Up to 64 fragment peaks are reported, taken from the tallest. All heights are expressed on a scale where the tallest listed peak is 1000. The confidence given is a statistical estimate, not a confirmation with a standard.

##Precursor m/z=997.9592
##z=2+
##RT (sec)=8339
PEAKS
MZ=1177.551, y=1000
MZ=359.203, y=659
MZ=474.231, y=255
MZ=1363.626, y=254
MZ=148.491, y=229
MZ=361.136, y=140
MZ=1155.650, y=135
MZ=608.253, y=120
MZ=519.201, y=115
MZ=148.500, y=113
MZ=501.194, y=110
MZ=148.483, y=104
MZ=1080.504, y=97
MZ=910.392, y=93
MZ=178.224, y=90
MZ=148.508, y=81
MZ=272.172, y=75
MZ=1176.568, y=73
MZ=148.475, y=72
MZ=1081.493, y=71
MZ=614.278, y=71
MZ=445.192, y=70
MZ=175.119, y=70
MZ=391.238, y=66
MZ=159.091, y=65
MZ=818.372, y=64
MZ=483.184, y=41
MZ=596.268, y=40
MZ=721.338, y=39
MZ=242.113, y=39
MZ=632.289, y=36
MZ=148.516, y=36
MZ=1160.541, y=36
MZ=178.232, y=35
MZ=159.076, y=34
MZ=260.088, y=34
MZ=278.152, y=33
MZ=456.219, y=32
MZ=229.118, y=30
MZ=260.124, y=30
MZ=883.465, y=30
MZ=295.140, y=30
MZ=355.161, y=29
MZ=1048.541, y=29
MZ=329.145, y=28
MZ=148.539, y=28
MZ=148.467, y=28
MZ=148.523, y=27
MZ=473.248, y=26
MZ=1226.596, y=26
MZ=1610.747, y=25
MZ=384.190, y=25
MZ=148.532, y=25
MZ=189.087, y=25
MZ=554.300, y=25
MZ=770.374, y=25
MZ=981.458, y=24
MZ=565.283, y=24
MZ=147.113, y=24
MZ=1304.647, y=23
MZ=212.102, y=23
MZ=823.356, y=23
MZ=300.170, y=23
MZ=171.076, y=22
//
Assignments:
- y1, 175.119
- y2, 272.172
- y3, 359.203
- y4, 474.231
- y7, 823.356
- y8, 910.392
- y10, 1080.504
- y11, 1177.551
- y12, 1363.626
- b2, 159.076
- b3, 260.124
- b6, 519.201
- b7, 632.289
- b8, 818.372
- y4-H2O, 456.219
- b3-H2O, 242.113
- b4-H2O, 329.145
- b6-H2O, 501.194
- b7-H2O, 614.278
- TS-H2O internal, 171.076
- TS internal, 189.087
- DI internal, 229.118
- SGD internal, 260.088
- IW internal, 300.170
- TSGD internal, 361.136
- W immonium, 159.091
Rank 1: SATSGDIWPGLSAYDN(deam)SPR (prob. 99%)
Modified residues: deamidation on N16; Elemental formula: C86H127N23O32; Calculated monoisotopic mass: 1993.9017 Da; Error: +1.1 ppm; Intensity explained: 63%; Backbone bonds with an ion: 12 of 18; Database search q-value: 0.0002; Protein match: Bcl-2-associated transcription factor 1 (Bclaf1, Q8K019); Neutral mass: 1993.904 Da; Residues the ladder does not order: S1-A2, S4-D6, G10-L11, A13-D15

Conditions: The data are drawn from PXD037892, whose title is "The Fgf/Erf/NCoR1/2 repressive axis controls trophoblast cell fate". In terms of species, the sample is from Mus musculus. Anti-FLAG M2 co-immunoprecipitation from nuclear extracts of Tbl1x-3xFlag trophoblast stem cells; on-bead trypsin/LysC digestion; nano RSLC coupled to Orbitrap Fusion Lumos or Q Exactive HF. Sample conditions: strain: TSGFP trophoblast stem cell line; material: trophoblast stem cells; genotype: Tbl1x-3xFlag overexpression; treatment: PD0325901; dose: 3 µM; extract: anti-FLAG co-immunoprecipitation of nuclear extract, on-bead digest; method: Orbitrap Fusion Lumos. Protease used: trypsin. Fragment ions were generated by HCD.